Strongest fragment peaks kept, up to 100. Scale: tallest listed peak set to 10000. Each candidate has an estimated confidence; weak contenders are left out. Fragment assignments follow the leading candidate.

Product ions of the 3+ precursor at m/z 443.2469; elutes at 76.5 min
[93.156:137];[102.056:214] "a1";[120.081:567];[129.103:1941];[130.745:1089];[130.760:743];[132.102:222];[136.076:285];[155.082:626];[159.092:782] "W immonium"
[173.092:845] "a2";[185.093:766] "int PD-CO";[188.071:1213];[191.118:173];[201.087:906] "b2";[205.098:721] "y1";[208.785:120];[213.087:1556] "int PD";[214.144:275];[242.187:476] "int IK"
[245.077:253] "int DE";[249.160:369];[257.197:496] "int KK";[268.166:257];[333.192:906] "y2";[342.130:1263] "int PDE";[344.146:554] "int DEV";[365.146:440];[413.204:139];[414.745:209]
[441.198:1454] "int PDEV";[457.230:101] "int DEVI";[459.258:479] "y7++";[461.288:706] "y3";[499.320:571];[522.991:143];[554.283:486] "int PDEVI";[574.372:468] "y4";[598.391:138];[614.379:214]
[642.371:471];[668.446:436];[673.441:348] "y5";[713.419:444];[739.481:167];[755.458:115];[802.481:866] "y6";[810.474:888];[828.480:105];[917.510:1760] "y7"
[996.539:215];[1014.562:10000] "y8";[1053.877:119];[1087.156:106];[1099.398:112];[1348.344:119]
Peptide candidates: {"EAIPDEVIKKW": "very high, 99%"}
Mods: none
Calculated mass: 1326.7184 Da
Cleavages seen: 9 of 10
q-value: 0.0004
Source protein: Insulin-degrading enzyme (IDE, P14735)
Protein positions: 503-513
Species: Homo sapiens
Precursor neutral mass: 1326.719 Da

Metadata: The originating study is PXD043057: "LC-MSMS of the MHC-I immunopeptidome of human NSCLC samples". The sample analysed here came from Homo sapiens. Experimental condition: material: lung tumor tissue; clinical group: non-small cell lung carcinoma; extract: MHC class I immunoprecipitation (W6/32), eluted peptides. The peptides under study were measured in the absence of a protease digestion step. Which instrument? orbitrap.